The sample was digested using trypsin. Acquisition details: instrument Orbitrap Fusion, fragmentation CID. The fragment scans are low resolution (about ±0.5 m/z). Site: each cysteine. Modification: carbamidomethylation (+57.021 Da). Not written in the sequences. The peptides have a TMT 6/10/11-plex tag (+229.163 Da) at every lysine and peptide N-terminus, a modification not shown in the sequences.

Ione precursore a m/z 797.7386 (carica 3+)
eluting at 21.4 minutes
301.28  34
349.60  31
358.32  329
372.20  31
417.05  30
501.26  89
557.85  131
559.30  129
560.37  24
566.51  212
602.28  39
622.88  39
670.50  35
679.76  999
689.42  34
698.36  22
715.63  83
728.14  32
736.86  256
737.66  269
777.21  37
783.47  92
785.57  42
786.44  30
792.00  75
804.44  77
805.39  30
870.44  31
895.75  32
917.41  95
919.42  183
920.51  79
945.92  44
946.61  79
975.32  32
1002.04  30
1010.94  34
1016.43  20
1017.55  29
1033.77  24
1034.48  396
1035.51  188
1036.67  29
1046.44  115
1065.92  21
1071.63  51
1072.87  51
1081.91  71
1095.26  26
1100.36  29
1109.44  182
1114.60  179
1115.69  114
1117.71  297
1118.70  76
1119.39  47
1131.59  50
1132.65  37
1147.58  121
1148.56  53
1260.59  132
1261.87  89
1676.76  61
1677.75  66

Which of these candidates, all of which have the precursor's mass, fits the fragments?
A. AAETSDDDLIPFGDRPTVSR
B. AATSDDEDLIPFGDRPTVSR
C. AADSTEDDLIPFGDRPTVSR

It is A, AAETSDDDLIPFGDRPTVSR. The matched b and y ions number 27 for A, 22 for B and 22 for C.

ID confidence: near certain, 99%
Assigned peaks: 301.28 = b(1), 358.32 = y(6)++, 372.20 = b(2), 501.26 = b(3), 559.30 = y(5), 560.37 = y(5) M+1, 566.51 = y(10)++, 602.28 = b(4), 622.88 = y(11)++, 679.76 = y(12)++ or b(11)++, 689.42 = b(5), 698.36 = y(6)-NH3, 736.86 = y(13)++, 785.57 = y(14)-H2O++, 804.44 = b(6), 805.39 = b(6) M+1, 870.44 = y(8)-NH3, 917.41 = b(15)++, 919.42 = b(7), 920.51 = b(7) M+1, 945.92 = y(17)++, 1010.94 = y(18)++, 1017.55 = y(9)-NH3, 1034.48 = b(8) or y(9), 1046.44 = y(19)++, 1109.44 = b(19)++, 1114.60 = y(10)-NH3, 1115.69 = y(10)-NH3 M+1, 1131.59 = y(10), 1132.65 = y(10) M+1, 1147.58 = b(9), 1148.56 = b(9) M+1, 1260.59 = b(10), 1676.76 = b(14), 1677.75 = b(14) M+1